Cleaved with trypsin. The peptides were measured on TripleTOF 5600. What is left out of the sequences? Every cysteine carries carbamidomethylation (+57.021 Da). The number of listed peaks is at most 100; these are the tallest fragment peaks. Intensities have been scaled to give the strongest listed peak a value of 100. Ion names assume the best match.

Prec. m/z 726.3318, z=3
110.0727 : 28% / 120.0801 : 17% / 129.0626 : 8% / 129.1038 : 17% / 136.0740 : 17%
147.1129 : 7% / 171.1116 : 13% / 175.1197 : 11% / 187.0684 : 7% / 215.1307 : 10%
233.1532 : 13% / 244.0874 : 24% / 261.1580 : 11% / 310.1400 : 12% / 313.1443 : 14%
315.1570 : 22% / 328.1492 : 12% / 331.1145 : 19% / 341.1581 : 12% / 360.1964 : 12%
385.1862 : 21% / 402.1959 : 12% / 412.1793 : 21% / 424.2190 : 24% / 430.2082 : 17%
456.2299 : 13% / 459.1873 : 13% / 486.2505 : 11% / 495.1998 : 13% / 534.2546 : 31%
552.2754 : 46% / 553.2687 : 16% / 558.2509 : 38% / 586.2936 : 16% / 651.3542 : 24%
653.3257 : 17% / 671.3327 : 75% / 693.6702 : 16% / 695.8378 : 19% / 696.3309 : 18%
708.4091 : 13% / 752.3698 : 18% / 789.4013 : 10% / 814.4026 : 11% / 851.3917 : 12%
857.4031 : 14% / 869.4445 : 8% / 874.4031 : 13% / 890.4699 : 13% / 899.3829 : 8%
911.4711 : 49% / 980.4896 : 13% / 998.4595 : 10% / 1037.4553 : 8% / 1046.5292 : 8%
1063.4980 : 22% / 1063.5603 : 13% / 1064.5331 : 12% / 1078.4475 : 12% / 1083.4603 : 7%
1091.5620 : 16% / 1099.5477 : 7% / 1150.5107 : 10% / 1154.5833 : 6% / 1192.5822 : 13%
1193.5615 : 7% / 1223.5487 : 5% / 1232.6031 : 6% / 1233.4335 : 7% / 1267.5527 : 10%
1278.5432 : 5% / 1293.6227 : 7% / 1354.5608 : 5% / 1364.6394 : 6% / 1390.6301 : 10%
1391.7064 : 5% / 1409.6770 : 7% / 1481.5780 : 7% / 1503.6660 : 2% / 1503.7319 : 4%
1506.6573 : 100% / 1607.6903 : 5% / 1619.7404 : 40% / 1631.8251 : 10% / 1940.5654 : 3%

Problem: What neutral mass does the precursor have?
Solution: 2175.974 Da, from (m/z − 1.00728) × 3.

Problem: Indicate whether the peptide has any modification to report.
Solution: Yes, the peptide is modified: phosphorylation on S12.

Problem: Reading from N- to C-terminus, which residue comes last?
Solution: K, lysine.

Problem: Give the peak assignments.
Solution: 147.1129 [y(1)], 261.1580 [y(2)], 424.2190 [y(3)], 552.2754 [y(4)], 651.3542 [y(5)], 814.4026 [y(6)], 911.4711 [y(7)], 456.2299 [y(7)++], 1078.4475 [y(8)], 1506.6573 [y(12)], 1619.7404 [y(13)], 874.4031 [y(14)++], 558.2509 [b(6)], 671.3327 [b(7)], 869.4445 [b(9)], 998.4595 [b(10)], 1099.5477 [b(11)], 129.1038 [y(1)-H2O], 980.4896 [y(8)-H3PO4], 412.1793 [b(5)-H2O], 653.3257 [b(7)-H2O], 1607.6903 [b(15)-H2O], 693.6702 [p-H3PO4+++], 310.1400 [int. PTE-H2O], 328.1492 [int. PTE], 136.0740 [Y immonium]

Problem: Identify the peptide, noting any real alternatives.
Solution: AGDSVQLPTETS(ph)PYVQYNK (prob. 85%) / AGDSVQLPT(ph)ETSPYVQYNK (prob. 10%)
The fragments leave the site open.

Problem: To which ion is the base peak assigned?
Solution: m/z 1506.6573, ion y(12), the last 12 residues (PTETSPYVQYNK), charge 1+.

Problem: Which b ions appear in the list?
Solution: b6, b7, b9, b10 and b11.

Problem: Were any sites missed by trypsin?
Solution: The peptide contains none.